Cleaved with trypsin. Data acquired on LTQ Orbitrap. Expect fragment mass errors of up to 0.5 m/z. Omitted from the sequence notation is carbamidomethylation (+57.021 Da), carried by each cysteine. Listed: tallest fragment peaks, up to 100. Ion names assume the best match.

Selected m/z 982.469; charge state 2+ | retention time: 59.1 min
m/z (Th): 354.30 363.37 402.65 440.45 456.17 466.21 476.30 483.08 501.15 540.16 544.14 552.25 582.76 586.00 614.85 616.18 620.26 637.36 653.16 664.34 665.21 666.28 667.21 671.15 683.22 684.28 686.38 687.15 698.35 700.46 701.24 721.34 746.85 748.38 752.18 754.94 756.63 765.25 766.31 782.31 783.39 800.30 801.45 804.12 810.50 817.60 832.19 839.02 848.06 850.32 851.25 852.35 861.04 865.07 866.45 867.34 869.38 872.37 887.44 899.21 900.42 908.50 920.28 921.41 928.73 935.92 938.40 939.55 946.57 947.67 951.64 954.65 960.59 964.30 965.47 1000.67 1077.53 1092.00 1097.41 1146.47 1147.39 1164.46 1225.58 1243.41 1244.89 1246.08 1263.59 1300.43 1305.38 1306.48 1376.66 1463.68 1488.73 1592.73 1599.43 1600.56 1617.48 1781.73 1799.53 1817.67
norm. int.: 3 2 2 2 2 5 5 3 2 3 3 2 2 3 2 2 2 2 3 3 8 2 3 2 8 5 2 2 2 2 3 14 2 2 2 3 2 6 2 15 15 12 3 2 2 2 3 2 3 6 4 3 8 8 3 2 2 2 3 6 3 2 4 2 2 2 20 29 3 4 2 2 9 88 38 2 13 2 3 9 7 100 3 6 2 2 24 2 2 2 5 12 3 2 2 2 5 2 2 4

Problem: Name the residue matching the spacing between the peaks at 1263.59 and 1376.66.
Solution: The observed gap, 113.07, agrees with the residue mass of leucine or isoleucine (L/I), 113.08.

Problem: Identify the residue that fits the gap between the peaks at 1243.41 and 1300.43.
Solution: The two peaks differ by 57.02; this matches glycine (G), residue mass 57.02.

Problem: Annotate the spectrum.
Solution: 476.30 -> y(4), 664.34 -> y(6) +GM, 721.34 -> y(7) +G, 850.32 -> y(8) +E, 964.30 -> y(9) +N, 1077.53 -> y(10) +L, 1164.46 -> y(11) +S, 582.76 -> y(11)^2+, 1263.59 -> y(12) +V, 1376.66 -> y(13) +L, 1463.68 -> y(14) +S, 1592.73 -> y(15) +E, 861.04 -> y(16)^2+ +Q, 501.15 -> b(4), 701.24 -> b(6) +SL, 800.30 -> b(7) +V, 887.44 -> b(8) +S, 1243.41 -> b(11) +LNE, 1300.43 -> b(12) +G, 1488.73 -> b(14) +GM, 1817.67 -> b(17) +ETV, 1146.47 -> y(11)-H2O, 483.08 -> b(4)-H2O, 683.22 -> b(6)-H2O, 782.31 -> b(7)-H2O, 783.39 -> b(7)-NH3, 869.38 -> b(8)-H2O, 1097.41 -> b(10)-NH3, 1225.58 -> b(11)-H2O, 1600.56 -> b(15)-NH3, 801.45 -> b(7) iso1, 851.25 -> y(8) iso1, 965.47 -> y(9) iso1

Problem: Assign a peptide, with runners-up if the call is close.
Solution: ENQESLVSLNEGGMETVK (99%)

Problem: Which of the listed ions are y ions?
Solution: y4, y6, y7, y8, y9, y10, y11, y12, y13, y14, y15 and y16.

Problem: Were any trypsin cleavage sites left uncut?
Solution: No, none.